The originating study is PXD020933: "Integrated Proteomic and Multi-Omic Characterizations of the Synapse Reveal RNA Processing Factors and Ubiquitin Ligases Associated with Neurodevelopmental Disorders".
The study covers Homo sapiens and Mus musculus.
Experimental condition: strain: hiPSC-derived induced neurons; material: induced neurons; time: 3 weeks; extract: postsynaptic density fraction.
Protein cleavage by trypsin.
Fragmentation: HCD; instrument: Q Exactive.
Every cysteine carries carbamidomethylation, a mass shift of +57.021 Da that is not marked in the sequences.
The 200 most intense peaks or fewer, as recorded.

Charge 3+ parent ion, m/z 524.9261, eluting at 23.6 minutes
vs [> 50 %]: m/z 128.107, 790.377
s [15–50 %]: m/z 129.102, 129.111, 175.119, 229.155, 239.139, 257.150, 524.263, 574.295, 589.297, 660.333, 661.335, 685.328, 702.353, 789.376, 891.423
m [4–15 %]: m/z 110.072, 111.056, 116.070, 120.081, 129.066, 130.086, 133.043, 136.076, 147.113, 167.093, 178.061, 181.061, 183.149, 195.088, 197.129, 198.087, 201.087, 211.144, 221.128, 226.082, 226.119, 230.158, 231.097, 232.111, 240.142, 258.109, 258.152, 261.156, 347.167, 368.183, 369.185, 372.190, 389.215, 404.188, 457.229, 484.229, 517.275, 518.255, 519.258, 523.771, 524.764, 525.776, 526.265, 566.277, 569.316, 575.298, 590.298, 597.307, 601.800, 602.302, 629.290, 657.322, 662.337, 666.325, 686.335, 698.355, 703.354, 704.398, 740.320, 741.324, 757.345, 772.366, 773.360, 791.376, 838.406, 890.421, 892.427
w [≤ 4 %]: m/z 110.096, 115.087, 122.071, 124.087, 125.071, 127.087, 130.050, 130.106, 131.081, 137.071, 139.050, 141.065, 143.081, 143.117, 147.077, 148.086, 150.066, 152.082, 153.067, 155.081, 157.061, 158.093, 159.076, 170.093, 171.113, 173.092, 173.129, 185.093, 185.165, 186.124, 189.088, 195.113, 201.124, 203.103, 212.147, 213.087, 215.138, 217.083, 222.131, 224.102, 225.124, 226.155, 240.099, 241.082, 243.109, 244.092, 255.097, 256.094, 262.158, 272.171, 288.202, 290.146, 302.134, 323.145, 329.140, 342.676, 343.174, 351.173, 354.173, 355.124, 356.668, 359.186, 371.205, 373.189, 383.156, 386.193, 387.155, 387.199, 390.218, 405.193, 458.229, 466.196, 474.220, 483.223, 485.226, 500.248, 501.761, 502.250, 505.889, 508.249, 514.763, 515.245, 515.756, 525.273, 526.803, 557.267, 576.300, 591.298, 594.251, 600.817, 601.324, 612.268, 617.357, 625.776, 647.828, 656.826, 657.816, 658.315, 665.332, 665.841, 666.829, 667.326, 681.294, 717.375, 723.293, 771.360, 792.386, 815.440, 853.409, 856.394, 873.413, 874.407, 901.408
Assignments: y1 +R at 175.119 | y2 +D at 290.146 | y3 +N at 404.188 | y4 +L at 517.275 | y5 +G at 574.295 | y6 +Q at 702.353 | y7 +L at 815.440 | y10++ +KEQ at 600.817 | y11++ +E at 665.332 | b1 +[Formyl]-T at 130.050 | b2 +N at 244.092 | b8++ at 500.248 | y1-NH3 at 158.093 | y3-NH3 at 387.155 | y5-NH3 at 557.267 | y6-NH3 at 685.328 | y6-H2O++ at 342.676 | y11-NH3++ at 656.826 | b2-H2O at 226.082 | b3-H2O at 355.124 | b4-H2O at 483.223 | b5-H2O at 612.268 | b6-H2O at 740.320 | b7-H2O at 853.409 | y3 M+1 at 405.193 | y5 M+1 at 575.298 | y5 M+2 at 576.300 | y10++ M+1 at 601.324 | y6-NH3 M+1 at 686.335 | y6 M+1 at 703.354 | b6-H2O M+1 at 741.324
Proposed peptide: [Formyl]-TNEKEQLQGLNDR
Reliability: 0.90
Modifications: formylation on the N-terminus
Formula: C63H105N21O26
Theoretical neutral mass: 1571.7540 Da
Bond coverage: 10 of 12
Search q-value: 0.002